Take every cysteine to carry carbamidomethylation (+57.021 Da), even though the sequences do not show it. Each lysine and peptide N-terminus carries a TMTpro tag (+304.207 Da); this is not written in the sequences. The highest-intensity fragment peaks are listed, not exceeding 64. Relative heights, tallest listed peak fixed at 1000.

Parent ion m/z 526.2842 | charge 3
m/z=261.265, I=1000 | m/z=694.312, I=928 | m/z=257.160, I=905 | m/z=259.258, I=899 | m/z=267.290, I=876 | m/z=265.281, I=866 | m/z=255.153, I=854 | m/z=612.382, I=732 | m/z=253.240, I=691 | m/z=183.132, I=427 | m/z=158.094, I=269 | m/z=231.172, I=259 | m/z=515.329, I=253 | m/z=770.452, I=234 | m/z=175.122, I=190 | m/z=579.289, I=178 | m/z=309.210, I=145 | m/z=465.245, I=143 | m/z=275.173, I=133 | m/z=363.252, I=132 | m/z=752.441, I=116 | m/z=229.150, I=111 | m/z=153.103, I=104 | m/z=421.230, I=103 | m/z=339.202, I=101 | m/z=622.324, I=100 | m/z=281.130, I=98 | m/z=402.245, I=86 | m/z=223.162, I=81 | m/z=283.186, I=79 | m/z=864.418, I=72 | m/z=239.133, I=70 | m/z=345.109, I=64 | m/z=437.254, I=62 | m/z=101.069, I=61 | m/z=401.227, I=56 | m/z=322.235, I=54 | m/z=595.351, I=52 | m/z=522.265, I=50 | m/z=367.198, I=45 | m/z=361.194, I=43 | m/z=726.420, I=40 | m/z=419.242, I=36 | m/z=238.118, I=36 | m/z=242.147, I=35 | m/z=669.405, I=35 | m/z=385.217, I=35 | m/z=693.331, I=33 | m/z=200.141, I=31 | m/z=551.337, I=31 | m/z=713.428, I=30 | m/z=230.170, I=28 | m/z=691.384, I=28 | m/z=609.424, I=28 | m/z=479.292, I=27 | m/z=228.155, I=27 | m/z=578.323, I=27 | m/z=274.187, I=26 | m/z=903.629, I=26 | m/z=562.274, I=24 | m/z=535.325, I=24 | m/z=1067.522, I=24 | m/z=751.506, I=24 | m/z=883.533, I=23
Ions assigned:
mz,ion
158.09,y1-17
257.16,y2-17
274.19,y2
339.20,internal-PIQ
385.22,y3-17
402.25,y3
437.25,a1
465.25,b1
515.33,y4
522.27,b2
579.29,b3
595.35,y5-17
612.38,y5
694.31,b4
713.43,y6
752.44,y7-18
770.45,y7
864.42,b6
883.53,y8
Likeliest peptide: CGGDLGTPIQVR
Match probability: 99%
Next best: none close
Elemental formula: C60[13C]7H114N18[15N]2O21S
Precursor error: -3.5 ppm
Explained intensity: 35%
Backbone bonds with an ion: 10 of 11
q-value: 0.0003
Protein: Copine-1 (LOC100756430, A0A9J7H1G1)
Taxon: Cricetulus griseus

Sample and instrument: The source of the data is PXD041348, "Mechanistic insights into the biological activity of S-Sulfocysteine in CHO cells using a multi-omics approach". Sample species: Cricetulus griseus. Experimental condition: run type: fraction series; strain: CHO-K1 GS; material: cells; extract: tryptic peptides, high pH reversed-phase fraction; fraction: fraction 2. Proteins were subjected to digestion with trypsin. Mass spectrometer used: timsTOF Pro.